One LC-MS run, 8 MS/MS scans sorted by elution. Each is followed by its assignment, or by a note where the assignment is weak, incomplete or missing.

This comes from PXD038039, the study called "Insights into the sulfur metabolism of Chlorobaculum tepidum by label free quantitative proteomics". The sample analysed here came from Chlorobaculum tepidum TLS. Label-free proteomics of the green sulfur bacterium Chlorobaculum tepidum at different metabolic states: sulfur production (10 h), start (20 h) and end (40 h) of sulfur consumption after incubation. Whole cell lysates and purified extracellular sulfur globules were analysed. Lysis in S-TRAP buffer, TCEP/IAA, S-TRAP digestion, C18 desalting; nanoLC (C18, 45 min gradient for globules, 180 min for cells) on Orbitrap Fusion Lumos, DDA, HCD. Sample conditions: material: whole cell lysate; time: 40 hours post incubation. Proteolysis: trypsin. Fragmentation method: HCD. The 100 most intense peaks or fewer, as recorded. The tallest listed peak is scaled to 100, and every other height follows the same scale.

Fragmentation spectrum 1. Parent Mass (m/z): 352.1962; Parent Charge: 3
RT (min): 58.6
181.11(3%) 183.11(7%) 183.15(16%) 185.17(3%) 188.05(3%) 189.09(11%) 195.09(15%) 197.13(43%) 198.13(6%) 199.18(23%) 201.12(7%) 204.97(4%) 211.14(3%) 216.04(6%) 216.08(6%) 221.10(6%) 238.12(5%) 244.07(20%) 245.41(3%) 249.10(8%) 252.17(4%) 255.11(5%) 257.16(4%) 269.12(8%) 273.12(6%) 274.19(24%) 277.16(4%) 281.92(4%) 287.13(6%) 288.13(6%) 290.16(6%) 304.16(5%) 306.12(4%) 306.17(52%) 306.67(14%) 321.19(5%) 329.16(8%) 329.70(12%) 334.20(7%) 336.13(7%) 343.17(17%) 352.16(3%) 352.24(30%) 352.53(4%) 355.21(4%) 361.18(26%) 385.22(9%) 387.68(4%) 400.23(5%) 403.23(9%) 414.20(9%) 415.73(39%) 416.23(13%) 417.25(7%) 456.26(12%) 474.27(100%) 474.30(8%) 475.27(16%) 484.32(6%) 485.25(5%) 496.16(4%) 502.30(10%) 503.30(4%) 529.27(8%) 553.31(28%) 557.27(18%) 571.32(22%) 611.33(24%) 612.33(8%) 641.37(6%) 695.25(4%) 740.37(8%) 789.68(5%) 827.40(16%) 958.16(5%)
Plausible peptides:
1. LISEHGLER as its M+1 isotope 0.99
PTMs: none
Chemical formula: C45H76N14O15
Theoretical neutral mass: 1052.5615 Da
Protein: UPF0758 protein CT0611 (CT0611, Q8KES1)
Protein's organism: Chlorobaculum tepidum
Matched peaks:
474.27,y4
306.17,y5²⁺
611.33,y5
199.18,a2
827.40,y7
475.27,y4 13C
306.67,y5²⁺ 13C
456.26,y4-H2O
414.20,y7²⁺
740.37,y6
612.33,y5 13C
417.25,y3
287.13,y2-NH3
304.16,y2

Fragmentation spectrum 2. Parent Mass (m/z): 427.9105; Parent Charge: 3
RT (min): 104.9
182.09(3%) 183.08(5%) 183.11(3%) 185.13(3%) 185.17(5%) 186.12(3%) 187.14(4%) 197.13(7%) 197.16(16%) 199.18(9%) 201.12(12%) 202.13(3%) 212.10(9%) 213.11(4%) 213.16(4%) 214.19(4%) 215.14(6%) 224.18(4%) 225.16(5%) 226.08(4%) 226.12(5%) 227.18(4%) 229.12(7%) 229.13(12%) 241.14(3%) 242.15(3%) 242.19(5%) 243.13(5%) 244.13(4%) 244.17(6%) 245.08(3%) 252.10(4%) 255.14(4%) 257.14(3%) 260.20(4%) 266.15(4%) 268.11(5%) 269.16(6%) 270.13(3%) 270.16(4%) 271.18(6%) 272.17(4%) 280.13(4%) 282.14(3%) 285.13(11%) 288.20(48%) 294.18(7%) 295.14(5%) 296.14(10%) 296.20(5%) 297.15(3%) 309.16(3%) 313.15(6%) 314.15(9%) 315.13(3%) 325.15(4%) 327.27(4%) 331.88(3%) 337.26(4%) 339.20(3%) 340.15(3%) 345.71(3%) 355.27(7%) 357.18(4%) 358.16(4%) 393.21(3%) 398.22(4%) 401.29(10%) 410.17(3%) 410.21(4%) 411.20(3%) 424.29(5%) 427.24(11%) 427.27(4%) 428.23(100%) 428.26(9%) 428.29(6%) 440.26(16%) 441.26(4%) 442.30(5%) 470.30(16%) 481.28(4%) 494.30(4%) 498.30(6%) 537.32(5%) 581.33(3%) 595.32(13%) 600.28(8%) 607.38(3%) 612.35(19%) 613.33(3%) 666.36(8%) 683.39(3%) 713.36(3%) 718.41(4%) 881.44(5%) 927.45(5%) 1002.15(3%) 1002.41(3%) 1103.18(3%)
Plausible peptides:
1. KILDEANN[Ammonia-loss]IIR 0.70
2. none of these 0.30
Matched peaks:
288.20,y2
612.35,y5
470.30,b4
595.32,y5-NH3
401.29,y3
666.36,y6-NH3
355.27,b3
271.18,y2-NH3
498.30,y4
225.16,b2-NH3
927.45,y8
242.19,b2
442.30,a4
881.44,b8
481.28,y4-NH3
327.27,a3
325.15,internal NN[Ammonia-loss]I
358.16,internal LDE
337.26,b3-H2O
214.19,a2
224.18,b2-H2O
241.14,y4-NH3²⁺
683.39,y6
581.33,b5-H2O
340.15,internal LDE-H2O
315.13,internal EAN

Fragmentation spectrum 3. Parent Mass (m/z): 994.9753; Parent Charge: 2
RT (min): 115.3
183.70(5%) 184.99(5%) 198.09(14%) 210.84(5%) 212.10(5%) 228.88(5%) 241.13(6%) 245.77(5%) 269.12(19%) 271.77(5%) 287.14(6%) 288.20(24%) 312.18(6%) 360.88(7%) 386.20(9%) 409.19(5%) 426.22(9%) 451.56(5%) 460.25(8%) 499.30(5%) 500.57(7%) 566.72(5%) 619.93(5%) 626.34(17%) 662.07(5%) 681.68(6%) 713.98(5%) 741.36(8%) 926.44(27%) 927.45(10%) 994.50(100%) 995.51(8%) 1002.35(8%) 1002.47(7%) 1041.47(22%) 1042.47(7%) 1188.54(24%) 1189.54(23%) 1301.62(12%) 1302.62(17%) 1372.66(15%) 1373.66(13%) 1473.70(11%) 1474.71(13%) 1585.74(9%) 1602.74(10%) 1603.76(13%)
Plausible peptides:
1. GASAVETALFDANDTVNHR as its M+1 isotope 0.99
PTMs: none
Chemical formula: C83H130N26O31
Theoretical neutral mass: 1986.9395 Da
Protein: Oxidoreductase, short-chain dehydrogenase/reductase family (CT0169, Q8KG01)
Protein's organism: Chlorobaculum tepidum
Matched peaks:
926.44,y8
1188.54,y10
1189.54,y10 13C
1041.47,y9
269.12,b4-H2O
1302.62,y11 13C
626.34,y5
1372.66,y12
198.09,b3-H2O
1373.66,y12 13C
1474.71,y13 13C
1603.76,y14 13C
1301.62,y11
1473.70,y13
927.45,y8 13C
1602.74,y14
386.20,b5
426.22,y3
741.36,y6
1042.47,y9 13C
287.14,b4
312.18,y2
409.19,y3-NH3

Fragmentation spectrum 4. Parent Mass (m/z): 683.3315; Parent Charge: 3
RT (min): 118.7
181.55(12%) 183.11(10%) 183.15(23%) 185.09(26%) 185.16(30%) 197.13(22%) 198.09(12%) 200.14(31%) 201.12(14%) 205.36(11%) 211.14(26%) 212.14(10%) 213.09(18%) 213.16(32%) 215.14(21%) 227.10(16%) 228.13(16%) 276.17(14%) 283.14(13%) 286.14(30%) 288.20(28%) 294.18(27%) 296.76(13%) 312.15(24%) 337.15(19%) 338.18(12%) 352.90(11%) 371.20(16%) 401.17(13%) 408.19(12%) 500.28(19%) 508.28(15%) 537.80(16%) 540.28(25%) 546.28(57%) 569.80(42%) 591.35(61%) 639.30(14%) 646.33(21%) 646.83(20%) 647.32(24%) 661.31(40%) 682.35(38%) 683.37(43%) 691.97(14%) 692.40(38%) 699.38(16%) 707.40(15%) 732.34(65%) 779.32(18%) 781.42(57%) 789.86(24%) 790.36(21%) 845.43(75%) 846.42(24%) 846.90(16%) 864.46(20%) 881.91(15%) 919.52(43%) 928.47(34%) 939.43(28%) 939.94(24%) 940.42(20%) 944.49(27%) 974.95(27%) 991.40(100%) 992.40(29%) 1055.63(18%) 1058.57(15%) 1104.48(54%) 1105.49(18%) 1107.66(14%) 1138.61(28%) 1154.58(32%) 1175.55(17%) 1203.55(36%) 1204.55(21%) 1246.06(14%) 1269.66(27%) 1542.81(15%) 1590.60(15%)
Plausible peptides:
1. VADALGDDPDIVIADAHYR + a sodium ion in place of a proton (+21.982 Da) (site open) 0.90
Protein: Ferrous iron transport protein B (feoB-1, Q8KBP3)
Protein's organism: Chlorobaculum tepidum
Matched peaks:
991.40,b10
845.43,y7
732.34,y6
546.28,y4
1104.48,b11
661.31,y5
1203.55,b12
286.14,b3
992.40,b10 13C
939.43,y17²⁺
1269.66,y11
944.49,y8
974.95,y18²⁺
939.94,y17²⁺ 13C
789.86,y14²⁺
1204.55,b12 13C
790.36,y14²⁺ 13C
779.32,b8
1105.49,b11 13C
1175.55,a12
846.90,b17-H2O²⁺
338.18,y2

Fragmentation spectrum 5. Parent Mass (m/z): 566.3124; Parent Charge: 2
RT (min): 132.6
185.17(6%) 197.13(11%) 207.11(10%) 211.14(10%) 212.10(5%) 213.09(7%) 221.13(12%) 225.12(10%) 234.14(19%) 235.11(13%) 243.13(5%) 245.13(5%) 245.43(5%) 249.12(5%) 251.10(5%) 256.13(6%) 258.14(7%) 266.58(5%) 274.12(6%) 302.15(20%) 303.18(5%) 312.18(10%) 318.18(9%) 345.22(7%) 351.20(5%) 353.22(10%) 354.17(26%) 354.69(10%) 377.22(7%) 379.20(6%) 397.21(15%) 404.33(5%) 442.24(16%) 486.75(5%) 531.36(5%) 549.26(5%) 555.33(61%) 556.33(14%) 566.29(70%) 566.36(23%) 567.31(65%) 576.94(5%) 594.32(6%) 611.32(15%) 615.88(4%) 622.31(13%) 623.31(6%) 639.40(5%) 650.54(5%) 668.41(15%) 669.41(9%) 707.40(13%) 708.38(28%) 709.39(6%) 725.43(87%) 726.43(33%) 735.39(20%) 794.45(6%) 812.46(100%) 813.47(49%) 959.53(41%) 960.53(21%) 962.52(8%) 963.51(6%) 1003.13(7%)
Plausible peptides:
1. ATFSGIIN[Ammonia-loss]GLR 0.75
2. none of these 0.25
Matched peaks:
812.46,y8
725.43,y7
555.33,y5
813.47,y8 13C
959.53,y9
726.43,y7 13C
960.53,y9 13C
302.15,b3-H2O
442.24,y4
668.41,y6
556.33,y5 13C
235.11,internal FS
221.13,internal TF-CO
207.11,internal FS-CO
669.41,y6 13C
345.22,y3
258.14,internal SGI
794.45,y8-H2O
249.12,internal TF

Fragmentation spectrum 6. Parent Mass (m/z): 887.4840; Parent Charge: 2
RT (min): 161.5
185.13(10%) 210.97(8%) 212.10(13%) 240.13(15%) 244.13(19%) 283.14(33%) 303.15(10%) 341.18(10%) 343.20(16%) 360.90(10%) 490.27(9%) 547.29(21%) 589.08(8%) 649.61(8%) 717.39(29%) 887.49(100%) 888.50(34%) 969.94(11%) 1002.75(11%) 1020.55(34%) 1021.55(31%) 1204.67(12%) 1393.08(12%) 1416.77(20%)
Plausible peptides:
1. VASTPNAIGFVGLGFVD[Dehydrated]K 0.40
2. none of these 0.60
Matched peaks:
1020.55,y10
283.14,internal PNA
1021.55,y10 13C
717.39,y7
547.29,y5
244.13,y2
343.20,y3
240.13,b3-H2O
212.10,internal PN
1204.67,y12
185.13,internal AI
341.18,b4-H2O
490.27,y4

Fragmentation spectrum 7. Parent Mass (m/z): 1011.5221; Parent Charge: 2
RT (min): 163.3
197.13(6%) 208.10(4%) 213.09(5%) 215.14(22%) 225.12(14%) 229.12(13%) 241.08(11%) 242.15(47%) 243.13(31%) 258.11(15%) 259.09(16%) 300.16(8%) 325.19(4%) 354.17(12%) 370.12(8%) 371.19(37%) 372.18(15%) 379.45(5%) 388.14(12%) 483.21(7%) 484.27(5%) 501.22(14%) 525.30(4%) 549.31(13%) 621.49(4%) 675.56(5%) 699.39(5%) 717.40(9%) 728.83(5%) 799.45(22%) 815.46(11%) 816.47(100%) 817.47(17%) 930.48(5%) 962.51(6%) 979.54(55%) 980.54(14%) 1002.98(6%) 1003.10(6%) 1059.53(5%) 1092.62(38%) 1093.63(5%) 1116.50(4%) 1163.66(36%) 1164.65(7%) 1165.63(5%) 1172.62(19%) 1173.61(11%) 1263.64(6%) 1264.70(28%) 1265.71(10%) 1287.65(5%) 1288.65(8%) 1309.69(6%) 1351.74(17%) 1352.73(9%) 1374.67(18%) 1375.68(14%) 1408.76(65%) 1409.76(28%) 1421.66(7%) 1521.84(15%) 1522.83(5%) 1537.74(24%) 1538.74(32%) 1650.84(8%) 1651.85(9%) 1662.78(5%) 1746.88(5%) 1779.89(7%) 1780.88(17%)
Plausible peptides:
1. IEEELGSTALYPGIGAFRV 0.90
PTMs: none
Chemical formula: C92H144N22O29
Theoretical neutral mass: 2021.0470 Da
Matched peaks:
816.47,y8
1408.76,y14
979.54,y9
242.15,internal IGA
1092.62,y10
1163.66,y11
243.13,b2
1264.70,y12
1409.76,y14 13C
799.45,y8-NH3
215.14,a2
817.47,y8 13C
1351.74,y13
259.09,internal EE
1521.84,y15
372.18,b3
980.54,y9 13C
225.12,b2-H2O
501.22,b4
549.31,y5
354.17,b3-H2O
388.14,internal EEE
241.08,internal EE-H2O
1265.71,y12 13C
1352.73,y13 13C
370.12,internal EEE-H2O
300.16,internal ELG
1164.65,y11 13C
483.21,b4-H2O
962.51,y9-NH3
1522.83,y15 13C
1093.63,y10 13C
325.19,internal PGIG

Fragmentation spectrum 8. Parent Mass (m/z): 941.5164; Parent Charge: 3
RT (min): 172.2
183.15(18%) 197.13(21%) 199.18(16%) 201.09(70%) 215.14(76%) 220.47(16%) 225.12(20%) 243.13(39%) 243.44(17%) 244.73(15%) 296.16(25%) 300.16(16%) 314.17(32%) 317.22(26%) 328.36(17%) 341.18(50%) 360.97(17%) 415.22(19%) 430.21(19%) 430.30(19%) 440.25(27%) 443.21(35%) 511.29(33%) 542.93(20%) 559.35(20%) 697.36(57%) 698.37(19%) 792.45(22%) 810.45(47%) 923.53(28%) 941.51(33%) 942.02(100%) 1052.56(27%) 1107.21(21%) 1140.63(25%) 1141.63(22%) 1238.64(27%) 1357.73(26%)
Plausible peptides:
1. ELAEVPDKVAWILEQNDAIKEIAVK as its M+1 isotope 0.90
PTMs: none
Chemical formula: C128H209N31O40
Theoretical neutral mass: 2820.5273 Da
Protein: Glutamine--fructose-6-phosphate aminotransferase [isomerizing] (glmS, Q8KG38)
Protein's organism: Chlorobaculum tepidum
Matched peaks:
215.14,a2
201.09,internal AE
697.36,internal PDKVAW
341.18,internal PDK
243.13,b2
443.21,b4
511.29,internal PDKVA
314.17,b3
440.25,internal VPDK
1052.56,b10
1238.64,b11
317.22,y3
1357.73,y12
1140.63,y20²⁺
296.16,b3-H2O
792.45,y14²⁺
197.13,internal VP
225.12,b2-H2O
559.35,y5
430.30,y4
415.22,a4
698.37,internal PDKVAW 13C
300.16,internal AEV